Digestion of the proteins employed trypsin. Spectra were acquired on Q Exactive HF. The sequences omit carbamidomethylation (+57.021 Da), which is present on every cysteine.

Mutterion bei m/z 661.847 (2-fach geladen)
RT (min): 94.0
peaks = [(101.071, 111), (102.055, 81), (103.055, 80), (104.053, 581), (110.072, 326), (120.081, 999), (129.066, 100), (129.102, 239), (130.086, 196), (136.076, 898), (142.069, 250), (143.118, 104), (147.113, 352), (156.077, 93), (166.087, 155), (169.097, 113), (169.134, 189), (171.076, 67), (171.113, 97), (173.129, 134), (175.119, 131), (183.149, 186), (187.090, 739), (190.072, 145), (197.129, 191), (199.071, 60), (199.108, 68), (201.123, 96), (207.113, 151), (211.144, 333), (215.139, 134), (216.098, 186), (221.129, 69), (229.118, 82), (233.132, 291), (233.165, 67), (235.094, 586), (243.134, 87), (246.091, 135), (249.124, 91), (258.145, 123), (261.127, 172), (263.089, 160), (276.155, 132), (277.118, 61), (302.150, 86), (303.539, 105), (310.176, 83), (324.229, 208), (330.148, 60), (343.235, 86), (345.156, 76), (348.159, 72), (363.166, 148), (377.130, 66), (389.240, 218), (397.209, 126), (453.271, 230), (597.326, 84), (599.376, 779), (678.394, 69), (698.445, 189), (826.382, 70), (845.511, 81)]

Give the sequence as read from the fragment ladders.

Precursor (2+) at m/z 661.847: neutral mass 1321.679 Da.

y-ion ladder, read starting at the C-terminus, from H2O plus a proton (19.018):
y1 147.113: +128.095 = K
y2 276.155: +129.042 = E
y3 389.240: +113.085 = L/I
y5 599.376: +210.136 = a gap that could be L/I + P
y6 698.445: +99.069 = V
y7 845.511: +147.066 = F
From the last y ion to the whole peptide (MH+): 477.18 = residues not identified by this step

b ions read from the N-terminal end; the starting point is a proton (1.007):
b2 263.089: +262.082 = a gap that could be D + F, or D + M(+15.99), or M + M
b3 377.130: +114.041 = N

The complement of y 845.511 lies 101.05 from b 377.130: T

These steps get as far as [262.082 Da]NTFV[210.136 Da]LEK, leaving the gaps open. Any L could be I.

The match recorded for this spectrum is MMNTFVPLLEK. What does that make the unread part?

- MM: calculated 262.081, observed 262.082
- PL: calculated 210.137, observed 210.136
Whole peptide: calculated 1321.677 Da, measured 1321.679.

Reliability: very high, 99%
Explained peaks: 102.055 immonium E, 104.053 immonium M, 120.081 immonium F, 129.102 y1-H2O, 130.086 y1-NH3, 147.113 y1, 235.094 a2, 258.145 y2-H2O, 263.089 b2, 276.155 y2, 324.229 internal-PLL, 345.156 internal-NTF-H2O, 363.166 internal-NTF, 377.130 b3, 389.240 y3, 453.271 internal-PLLE, 599.376 y5, 698.445 y6, 845.511 y7